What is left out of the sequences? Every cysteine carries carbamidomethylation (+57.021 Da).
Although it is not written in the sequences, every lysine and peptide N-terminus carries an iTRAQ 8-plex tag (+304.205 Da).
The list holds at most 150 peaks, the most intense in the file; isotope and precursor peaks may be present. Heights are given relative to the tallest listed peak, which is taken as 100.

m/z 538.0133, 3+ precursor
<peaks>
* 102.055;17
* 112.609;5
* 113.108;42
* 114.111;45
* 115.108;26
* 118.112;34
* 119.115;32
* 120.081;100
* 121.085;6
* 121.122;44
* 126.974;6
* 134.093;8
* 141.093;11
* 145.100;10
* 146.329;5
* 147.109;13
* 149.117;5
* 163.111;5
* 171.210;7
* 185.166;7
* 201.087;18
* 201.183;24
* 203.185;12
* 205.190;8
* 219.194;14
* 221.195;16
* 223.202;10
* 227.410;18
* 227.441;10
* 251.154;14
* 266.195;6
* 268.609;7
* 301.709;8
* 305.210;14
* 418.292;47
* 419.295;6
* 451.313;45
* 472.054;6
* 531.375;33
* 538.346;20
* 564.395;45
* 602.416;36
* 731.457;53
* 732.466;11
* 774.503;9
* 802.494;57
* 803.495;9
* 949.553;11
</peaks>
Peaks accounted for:
ion	m/z
y1	451.313
y2	564.395
b1	418.292
b2	531.375
b3	602.416
b4	731.457
b5	802.494
b6	949.553
Imm-E	102.055
tag ion	305.210
reporter	113.108
reporter	114.111
reporter	115.108
reporter	118.112
reporter	119.115
reporter	121.122
b1 M+1	419.295
b4 M+1	732.466
b5 M+1	803.495
Proposed peptide: LLAEAFVIK - confident, 99%
Monoisotopic mass: 1611.0221 Da | Matched intensity: 61% | Backbone bonds with an ion: 8 of 8 | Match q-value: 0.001 | Precursor neutral mass: 1611.018 Da

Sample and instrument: The origin of the sample is Capra hircus. The study compares ovarian protein abundance between prepubertal and pubertal goats of an indigenous breed to find proteins linked to puberty onset. Left ovaries from three prepubertal and three pubertal goats were labelled with iTRAQ, pooled and analysed together by LC-MS/MS. The sample: strain: Anhui white goat; material: ovary; itraq mix: prepubertal and pubertal ovaries. Digestion was done with trypsin. Measurements were performed with Q Exactive HF as the instrument.